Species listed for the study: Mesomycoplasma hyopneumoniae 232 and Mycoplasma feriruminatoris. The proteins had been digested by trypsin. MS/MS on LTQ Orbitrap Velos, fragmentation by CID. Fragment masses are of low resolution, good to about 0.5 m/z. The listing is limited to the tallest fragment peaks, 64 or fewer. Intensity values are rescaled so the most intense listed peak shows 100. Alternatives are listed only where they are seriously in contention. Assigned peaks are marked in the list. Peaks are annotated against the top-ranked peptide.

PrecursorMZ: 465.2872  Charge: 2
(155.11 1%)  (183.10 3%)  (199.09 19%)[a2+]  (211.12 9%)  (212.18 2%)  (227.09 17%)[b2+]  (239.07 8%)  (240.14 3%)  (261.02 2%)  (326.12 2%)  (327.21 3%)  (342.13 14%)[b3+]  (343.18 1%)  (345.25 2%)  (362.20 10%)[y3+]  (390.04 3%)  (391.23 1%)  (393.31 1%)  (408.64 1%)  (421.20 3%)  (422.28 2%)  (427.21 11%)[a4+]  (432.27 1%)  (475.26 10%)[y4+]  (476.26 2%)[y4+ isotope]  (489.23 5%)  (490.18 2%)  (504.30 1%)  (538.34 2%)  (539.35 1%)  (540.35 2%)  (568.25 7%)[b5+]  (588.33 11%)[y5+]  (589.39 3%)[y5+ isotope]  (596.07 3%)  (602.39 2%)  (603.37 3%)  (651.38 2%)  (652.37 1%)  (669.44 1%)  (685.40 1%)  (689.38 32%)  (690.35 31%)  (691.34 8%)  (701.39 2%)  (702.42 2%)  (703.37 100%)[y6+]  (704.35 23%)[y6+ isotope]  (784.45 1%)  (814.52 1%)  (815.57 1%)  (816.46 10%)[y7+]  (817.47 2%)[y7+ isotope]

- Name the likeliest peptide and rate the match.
  #1 ILDLITNK (prob. 0.99)

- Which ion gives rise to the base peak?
  The ion at m/z 703.37 is y6+, corresponding to the last 6 residues (DLITNK), charge 1+.